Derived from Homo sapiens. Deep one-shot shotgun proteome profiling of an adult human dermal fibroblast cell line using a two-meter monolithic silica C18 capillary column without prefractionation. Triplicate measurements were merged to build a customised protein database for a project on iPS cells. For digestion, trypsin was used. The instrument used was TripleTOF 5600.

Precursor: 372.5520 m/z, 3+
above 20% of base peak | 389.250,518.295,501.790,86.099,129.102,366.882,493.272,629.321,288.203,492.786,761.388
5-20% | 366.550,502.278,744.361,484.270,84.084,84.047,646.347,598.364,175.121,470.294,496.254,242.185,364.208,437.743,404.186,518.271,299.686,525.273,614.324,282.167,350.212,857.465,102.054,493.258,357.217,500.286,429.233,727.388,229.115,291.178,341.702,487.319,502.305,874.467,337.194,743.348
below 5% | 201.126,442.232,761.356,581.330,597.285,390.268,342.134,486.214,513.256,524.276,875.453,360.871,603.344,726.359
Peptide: IKLDQETLR
Estimated confidence: very high
PTMs: none | Elemental formula: C48H86N14O16 | Calculated mass: 1114.6346 Da | Mass error: -0.4 ppm | Cleavages seen: 8 of 8 | From protein: Ras-related protein Rab-32 (RAB32, Q13637) | Position in protein: 209-217 | Species: Homo sapiens | Precursor neutral mass: 1114.634 Da | Order not fixed by the main ion series: none
Annotated peaks: 389.250 -> y3, 518.295 -> y4, 501.790 -> y8++, 86.099 -> immonium L/I, 366.882 -> parent-NH3+++, 493.272 -> y8-NH3++, 629.321 -> y5-NH3, 288.203 -> y2, 492.786 -> y8-H2O++, 761.388 -> y6, 366.550 -> parent-H2O+++, 744.361 -> y6-NH3, 646.347 -> y5, 598.364 -> b5, 175.121 -> y1, 470.294 -> b4, 242.185 -> b2, 364.208 -> b6++, 437.743 -> y7++, 299.686 -> b5++, 102.054 -> immonium E, 357.217 -> int KLD, 500.286 -> y4-H2O, 429.233 -> y7-NH3++, 727.388 -> b6, 874.467 -> y7, 581.330 -> b5-NH3